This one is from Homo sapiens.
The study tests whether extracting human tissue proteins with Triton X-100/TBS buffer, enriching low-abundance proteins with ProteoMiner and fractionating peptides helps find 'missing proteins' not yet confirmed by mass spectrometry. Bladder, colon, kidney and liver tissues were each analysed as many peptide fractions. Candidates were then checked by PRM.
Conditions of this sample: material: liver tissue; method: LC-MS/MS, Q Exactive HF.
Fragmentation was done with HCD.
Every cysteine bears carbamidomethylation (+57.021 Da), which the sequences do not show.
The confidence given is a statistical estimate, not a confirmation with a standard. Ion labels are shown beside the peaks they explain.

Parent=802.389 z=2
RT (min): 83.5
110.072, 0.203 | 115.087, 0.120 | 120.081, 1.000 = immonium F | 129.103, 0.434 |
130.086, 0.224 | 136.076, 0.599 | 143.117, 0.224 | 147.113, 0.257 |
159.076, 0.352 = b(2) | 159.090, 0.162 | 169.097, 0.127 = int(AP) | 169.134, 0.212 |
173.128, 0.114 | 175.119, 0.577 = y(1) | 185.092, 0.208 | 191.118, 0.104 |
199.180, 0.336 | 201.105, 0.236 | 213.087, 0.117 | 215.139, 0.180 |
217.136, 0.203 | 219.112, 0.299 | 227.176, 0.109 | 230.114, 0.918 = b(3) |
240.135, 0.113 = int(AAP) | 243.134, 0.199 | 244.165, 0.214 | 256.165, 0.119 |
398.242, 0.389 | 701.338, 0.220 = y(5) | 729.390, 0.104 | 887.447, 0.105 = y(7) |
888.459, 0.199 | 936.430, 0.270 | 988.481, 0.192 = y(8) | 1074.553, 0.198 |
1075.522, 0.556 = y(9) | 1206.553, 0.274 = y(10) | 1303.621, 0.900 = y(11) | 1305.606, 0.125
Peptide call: TGAAPMSTSVMTFFR, very likely, 90%
Modified residues: none; Matched intensity: 46%; From protein: Long-chain-fatty-acid--CoA ligase 5 (ACSL5, Q9ULC5); Species: Homo sapiens